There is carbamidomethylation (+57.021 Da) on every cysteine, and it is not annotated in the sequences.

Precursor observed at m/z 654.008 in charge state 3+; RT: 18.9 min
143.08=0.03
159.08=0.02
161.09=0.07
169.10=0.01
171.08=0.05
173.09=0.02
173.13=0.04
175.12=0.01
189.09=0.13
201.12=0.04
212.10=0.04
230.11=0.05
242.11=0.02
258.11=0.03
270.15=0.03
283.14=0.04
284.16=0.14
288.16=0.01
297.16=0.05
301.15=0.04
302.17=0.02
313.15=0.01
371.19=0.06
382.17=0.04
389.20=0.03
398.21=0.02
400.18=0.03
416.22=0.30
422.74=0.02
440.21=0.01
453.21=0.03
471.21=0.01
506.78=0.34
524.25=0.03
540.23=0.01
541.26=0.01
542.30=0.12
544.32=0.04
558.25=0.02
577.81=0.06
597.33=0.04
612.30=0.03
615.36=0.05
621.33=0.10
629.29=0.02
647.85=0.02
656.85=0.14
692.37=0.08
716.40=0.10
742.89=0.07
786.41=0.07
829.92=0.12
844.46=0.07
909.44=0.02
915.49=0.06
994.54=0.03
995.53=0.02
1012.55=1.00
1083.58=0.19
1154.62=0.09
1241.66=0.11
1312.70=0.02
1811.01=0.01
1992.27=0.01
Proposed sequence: TSLSSTAASAAPAQTAKPGSR
Match probability: 99%
PTMs: none
Formula: C80H138N26O31
Matched intensity: 92%
Bond coverage: 17 of 20
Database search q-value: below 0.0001
Source protein: CN hydrolase domain-containing protein (SMACR_04139, A0A8S8ZP07)
Protein positions: 379-399
Protein's organism: Sordaria macrospora
Neutral mass: 1959.002 Da
Order not fixed by the main ion series: T1-S2, P18-S20
Ion assignments: 143.08 int AA, 159.08 int AS, 161.09 a2, 169.10 int AP, 171.08 b2-18, 173.09 int TA, 173.13 int SL-28, 175.12 y1, 189.09 b2, 201.12 int SL, 212.10 int QT-18, 230.11 int QT, 242.11 int PGS, 270.15 int SLS-18, 283.14 int AQT-18, 284.16 b3-18, 288.16 int SLS, 297.16 int PAQ, 301.15 int AQT, 302.17 b3, 371.19 b4-18, 389.20 b4, 398.21 int PAQT, 416.22 y4, 422.74 y8^2, 506.78 y10^2, 542.30 y11^2, 544.32 y5, 577.81 y12^2, 597.33 int PAQTAK, 615.36 y6, 621.33 y13^2, 647.85 y14-18^2, 656.85 y14^2, 692.37 y15^2, 716.40 y7, 742.89 y16^2, 786.41 y17^2, 829.92 y18^2, 844.46 y8, 915.49 y9, 994.54 y10-18, 995.53 y10-17, 1012.55 y10, 1083.58 y11, 1154.62 y12, 1241.66 y13, 1312.70 y14

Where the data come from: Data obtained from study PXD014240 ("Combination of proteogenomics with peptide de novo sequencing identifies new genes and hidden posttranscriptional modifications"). The sample comes from Sordaria macrospora. Experimental condition: strain: R19027 (wild type); genotype: wild type; genome: PRJNA391581; material: mycelium; time: 7 days; medium: BMM liquid medium; method: trypsin digestion, pH 8. Proteins were cut into peptides with trypsin.